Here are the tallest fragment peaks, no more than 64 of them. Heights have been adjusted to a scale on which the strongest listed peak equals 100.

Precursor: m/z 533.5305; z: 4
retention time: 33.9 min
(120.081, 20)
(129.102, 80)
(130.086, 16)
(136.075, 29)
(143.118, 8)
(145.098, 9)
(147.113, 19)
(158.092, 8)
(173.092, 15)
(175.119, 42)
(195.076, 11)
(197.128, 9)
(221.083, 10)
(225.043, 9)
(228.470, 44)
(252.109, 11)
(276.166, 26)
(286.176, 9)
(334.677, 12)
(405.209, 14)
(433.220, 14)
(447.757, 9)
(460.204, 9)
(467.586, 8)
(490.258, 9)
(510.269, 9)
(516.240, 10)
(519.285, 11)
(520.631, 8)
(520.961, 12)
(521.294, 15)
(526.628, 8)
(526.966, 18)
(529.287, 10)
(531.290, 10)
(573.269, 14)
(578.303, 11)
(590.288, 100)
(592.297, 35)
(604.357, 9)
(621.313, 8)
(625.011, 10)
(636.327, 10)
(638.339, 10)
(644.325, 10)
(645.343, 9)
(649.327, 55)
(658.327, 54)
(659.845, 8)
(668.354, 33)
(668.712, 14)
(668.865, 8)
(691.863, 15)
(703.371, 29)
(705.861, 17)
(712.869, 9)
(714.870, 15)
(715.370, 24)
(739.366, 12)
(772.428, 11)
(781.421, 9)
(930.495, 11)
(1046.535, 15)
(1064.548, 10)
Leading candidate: EELRQTVAHHNLLGQETR
Estimated confidence: 99%
PTMs: none
Chemical formula: C89H147N31O30
Calculated monoisotopic mass: 2130.0930 Da
Organism: Homo sapiens
Annotated peaks:
mz,ion
175.119,y1
276.166,y2
405.209,y3
590.288,y5
703.371,y6
930.495,y8
638.339,y11²⁺
625.011,y16³⁺
1064.548,b9
658.327,b11²⁺
714.870,b12²⁺
158.092,y1-NH3
516.240,y4-NH3
573.269,y5-NH3
510.269,b4-H2O
739.366,b6-H2O
1046.535,b9-H2O
592.297,b10-H2O²⁺
649.327,b11-H2O²⁺
705.861,b12-H2O²⁺
252.109,int HN
460.204,int AHHN
715.370,b12²⁺+i

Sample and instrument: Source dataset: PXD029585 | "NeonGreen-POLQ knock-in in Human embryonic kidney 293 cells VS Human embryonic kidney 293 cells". Derived from Homo sapiens. Conditions of this sample: strain: HEK-293T; material: nuclear extract; extract: mNeonGreen-Trap immunoprecipitation. Digested with trypsin. The fragmentation method was HCD, and the measurements were made on Orbitrap Exploris 480.